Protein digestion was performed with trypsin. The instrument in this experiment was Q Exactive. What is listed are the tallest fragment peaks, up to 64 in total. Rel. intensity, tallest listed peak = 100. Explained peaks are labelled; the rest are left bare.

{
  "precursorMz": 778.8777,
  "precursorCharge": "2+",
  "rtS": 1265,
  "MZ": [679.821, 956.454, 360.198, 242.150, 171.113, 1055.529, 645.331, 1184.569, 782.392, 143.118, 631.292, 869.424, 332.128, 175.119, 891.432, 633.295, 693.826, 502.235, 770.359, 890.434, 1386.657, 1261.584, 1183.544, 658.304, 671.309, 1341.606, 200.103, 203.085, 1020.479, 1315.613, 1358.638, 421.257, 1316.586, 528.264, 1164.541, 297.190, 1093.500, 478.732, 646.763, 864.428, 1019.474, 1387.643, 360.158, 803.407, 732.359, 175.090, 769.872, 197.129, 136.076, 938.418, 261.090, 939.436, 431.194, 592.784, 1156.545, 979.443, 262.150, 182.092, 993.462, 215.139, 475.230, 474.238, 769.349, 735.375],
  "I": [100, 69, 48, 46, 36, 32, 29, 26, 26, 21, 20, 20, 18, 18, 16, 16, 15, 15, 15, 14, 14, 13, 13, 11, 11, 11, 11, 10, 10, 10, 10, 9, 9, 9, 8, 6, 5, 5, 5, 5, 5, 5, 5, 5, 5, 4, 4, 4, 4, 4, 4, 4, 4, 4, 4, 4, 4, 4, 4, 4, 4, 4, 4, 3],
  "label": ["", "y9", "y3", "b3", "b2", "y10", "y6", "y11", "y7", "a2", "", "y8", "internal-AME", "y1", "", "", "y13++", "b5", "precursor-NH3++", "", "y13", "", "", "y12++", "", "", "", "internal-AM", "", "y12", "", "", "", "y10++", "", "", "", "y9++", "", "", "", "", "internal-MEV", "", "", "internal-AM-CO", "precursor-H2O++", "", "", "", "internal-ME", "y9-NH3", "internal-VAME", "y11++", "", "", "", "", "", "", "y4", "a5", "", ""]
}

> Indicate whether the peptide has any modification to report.
Nope.

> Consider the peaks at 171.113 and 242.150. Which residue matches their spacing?
Between the peaks lies a gap of 71.037, matching alanine (A), for which the residue mass is 71.037.

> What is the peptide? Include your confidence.
AVAMEVSSHGLDQGR
Confidence: 99%

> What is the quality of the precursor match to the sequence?
Calculated m/z: 778.8779; error: -0.3 ppm.

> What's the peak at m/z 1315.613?
m/z 1315.613: y12, the last 12 residues (MEVSSHGLDQGR), charge 1+.

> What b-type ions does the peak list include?
b2, b3 and b5.

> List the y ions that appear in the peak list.
y1, y3, y4, y6, y7, y8, y9, y10, y11, y12 and y13.